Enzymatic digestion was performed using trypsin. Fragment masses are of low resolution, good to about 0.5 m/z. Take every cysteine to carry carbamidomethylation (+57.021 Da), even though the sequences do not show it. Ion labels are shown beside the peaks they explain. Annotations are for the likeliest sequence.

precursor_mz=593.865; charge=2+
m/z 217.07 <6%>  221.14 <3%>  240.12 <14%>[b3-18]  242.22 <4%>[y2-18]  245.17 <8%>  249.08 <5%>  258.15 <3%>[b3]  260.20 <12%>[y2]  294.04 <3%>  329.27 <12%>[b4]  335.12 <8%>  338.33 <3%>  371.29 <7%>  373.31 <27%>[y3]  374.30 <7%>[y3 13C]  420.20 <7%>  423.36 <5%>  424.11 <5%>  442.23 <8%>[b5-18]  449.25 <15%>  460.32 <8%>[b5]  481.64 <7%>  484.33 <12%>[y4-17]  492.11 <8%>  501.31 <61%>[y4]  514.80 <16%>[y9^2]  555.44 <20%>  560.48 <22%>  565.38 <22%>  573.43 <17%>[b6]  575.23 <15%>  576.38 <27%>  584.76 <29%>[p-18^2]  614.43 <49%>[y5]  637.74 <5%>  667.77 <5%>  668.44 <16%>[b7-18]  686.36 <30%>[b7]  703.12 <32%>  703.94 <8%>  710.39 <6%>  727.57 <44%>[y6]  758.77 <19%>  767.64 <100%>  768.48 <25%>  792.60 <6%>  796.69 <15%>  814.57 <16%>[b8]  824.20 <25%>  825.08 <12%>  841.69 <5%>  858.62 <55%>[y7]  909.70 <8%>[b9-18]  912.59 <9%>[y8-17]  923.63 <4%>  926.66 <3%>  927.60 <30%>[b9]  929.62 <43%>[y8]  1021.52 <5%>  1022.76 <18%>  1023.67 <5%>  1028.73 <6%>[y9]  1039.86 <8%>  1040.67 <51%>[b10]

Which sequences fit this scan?
ASVAMILQLLK - 99%

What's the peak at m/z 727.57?
The peak at m/z 727.57 is assigned to y6, which represents the last 6 residues (ILQLLK), charge 1+.

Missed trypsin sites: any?
The peptide contains none.

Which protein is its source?
Uncharacterized protein (NWMN_1278, A0A0H3K8J2), residues 185 to 195.

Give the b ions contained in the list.
b3, b4, b5, b6, b7, b8, b9 and b10.